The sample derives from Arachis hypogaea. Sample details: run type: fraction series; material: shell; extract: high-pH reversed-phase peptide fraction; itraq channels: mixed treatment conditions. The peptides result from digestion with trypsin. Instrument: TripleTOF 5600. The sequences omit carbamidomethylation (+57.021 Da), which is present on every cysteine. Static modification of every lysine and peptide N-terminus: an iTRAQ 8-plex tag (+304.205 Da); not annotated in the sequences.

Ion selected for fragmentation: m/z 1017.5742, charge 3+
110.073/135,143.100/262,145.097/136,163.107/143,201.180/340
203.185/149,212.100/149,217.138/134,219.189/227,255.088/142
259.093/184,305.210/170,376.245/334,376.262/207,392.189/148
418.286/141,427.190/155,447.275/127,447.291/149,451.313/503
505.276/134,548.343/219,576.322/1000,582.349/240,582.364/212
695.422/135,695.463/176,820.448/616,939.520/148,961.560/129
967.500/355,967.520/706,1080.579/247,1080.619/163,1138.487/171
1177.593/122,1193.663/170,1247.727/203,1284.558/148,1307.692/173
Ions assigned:
451.313  y1
582.364  y2
961.560  y5
376.245  b1
447.291  b2
576.322  b3
820.448  b5
967.520  b6
1080.619  b7
548.343  a3
939.520  a6
259.093  EE internal
110.073  imm H
Proposed peptide: AAEPFFLLAGPNVIESEEHIMK
Conf.: 90%
Modifications: only the fixed ones
Intensity explained: 48%
Bonds covered: 9 of 21
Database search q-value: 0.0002
From protein: 3-deoxy-8-phosphooctulonate synthase (Ahy_A04g017877, A0A445DCB5)
Protein positions: 13-34
Organism: Arachis hypogaea
Order not fixed by the main ion series: P4-F5, L8-E17, E18-I20